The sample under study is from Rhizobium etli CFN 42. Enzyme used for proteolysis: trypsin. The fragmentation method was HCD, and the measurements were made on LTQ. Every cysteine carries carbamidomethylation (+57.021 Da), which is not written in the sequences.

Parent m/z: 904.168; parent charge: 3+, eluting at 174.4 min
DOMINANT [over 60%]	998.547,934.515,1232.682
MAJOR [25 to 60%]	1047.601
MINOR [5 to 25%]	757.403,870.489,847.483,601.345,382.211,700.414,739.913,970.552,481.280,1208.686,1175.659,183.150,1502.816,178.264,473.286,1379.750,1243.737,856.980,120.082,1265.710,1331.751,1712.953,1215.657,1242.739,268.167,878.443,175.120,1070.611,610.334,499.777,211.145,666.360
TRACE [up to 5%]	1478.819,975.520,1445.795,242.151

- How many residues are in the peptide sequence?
  The peptide has 25 residues.

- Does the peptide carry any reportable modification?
  No, none to report.

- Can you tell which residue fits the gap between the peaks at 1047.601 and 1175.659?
  Between the peaks lies a gap of 128.058, matching glutamine (Q), for which the residue mass is 128.059.

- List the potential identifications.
  RPDLAGFLQPLGNVGQISFVQANLR (0.99)

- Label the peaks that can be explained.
  120.082 -> Imm-F, 175.120 -> y1, 183.150 -> internal-PL-CO, 211.145 -> internal-PL, 242.151 -> internal-LQ, 268.167 -> internal-PLG, 382.211 -> internal-PLGN, 473.286 -> y4, 481.280 -> internal-PLGNV, 499.777 -> b9++, 601.345 -> y5, 610.334 -> b6, 700.414 -> y6, 739.913 -> b14++, 757.403 -> b7, 847.483 -> y7, 856.980 -> y16++, 870.489 -> b8, 934.515 -> y8, 970.552 -> a9, 998.547 -> b9, 1047.601 -> y9, 1175.659 -> y10, 1208.686 -> b11, 1215.657 -> y11-NH3, 1232.682 -> y11, 1265.710 -> b12, 1331.751 -> y12, 1379.750 -> b13, 1445.795 -> y13, 1478.819 -> b14, 1502.816 -> y14, 1712.953 -> y16

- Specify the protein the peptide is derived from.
  Probable NADH dehydrogenase/NADH dehydrogenase (Ubiquinone) protein (RHE_CH00312, Q2KDF2), residues 40 to 64.

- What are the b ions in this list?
  b6, b7, b8, b9, b11, b12, b13 and b14.

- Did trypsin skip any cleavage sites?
  No site was missed.